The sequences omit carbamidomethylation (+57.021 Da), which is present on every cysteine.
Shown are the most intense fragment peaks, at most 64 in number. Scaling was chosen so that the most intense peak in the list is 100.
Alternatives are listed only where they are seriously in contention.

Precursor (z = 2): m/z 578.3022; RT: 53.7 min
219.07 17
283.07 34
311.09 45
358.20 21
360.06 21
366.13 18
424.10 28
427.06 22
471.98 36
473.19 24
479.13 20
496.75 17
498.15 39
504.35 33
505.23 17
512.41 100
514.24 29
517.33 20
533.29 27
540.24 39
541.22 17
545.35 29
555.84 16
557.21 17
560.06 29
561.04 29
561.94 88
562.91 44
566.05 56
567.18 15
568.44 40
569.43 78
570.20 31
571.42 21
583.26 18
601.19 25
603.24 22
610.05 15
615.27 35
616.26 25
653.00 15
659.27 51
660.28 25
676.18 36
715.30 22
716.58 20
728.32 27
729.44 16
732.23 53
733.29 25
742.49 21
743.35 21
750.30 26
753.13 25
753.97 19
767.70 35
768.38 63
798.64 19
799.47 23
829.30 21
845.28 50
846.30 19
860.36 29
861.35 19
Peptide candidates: {"FYIMQLQGR": "99%"}
Modified residues: none
Precursor error: -0.7 ppm
Bond coverage: 4 of 8
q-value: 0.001
Fragment ions:
283.07 → a2
311.09 → b2
360.06 → y3
424.10 → b3
569.43 → parent-18^2
601.19 → y5
732.23 → y6
733.29 → y6 13C
845.28 → y7
846.30 → y7 13C

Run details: The peptides come from proteins digested with trypsin. Fragmentation method: CID. Fragments were measured at unit resolution, so match them within 0.5 m/z.